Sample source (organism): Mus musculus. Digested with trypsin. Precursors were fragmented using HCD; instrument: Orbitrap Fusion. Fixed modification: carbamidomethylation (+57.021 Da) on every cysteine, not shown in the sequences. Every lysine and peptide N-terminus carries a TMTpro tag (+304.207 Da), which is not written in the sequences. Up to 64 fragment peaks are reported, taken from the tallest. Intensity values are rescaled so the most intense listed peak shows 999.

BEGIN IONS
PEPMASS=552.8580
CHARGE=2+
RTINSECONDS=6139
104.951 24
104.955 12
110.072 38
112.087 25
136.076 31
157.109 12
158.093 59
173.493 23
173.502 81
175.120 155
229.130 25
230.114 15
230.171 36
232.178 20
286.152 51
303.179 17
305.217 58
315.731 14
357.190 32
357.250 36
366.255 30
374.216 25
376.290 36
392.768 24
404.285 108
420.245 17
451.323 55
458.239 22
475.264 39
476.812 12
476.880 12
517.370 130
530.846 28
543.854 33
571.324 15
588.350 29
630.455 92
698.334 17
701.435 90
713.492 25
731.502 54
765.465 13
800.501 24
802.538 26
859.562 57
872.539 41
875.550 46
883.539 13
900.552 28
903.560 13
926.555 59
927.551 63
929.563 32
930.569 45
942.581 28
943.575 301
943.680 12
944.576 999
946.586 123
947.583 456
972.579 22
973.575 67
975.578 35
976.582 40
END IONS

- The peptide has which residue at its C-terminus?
  That is arginine (R).

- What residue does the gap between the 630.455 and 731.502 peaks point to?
  The gap is 101.047, which matches threonine (T), residue mass 101.048.

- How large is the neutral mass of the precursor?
  Subtract 1.00728 from the m/z and multiply the result by 2: 1103.701 Da.

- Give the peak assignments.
  112.09 immonium R-17, 157.11 y1-18, 158.09 y1-17, 175.12 y1, 229.13 y2-17, 230.11 int(TAG), 286.15 y3-17, 303.18 y3, 305.22 cleaved tag, 357.19 y4-17, 374.22 y4, 376.29 a1, 404.29 b1, 458.24 y5-17, 475.26 y5, 517.37 b2, 543.85 precursor-18^2, 571.32 y6-17, 588.35 y6, 630.46 b3, 701.44 y7, 713.49 b4-18, 731.50 b4, 802.54 b5, 859.56 b6

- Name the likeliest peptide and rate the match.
  VIITAGAR (prob. 99%)

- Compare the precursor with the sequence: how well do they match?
  Computed m/z 552.8566, giving +2.5 ppm error.

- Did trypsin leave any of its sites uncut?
  Count: 0.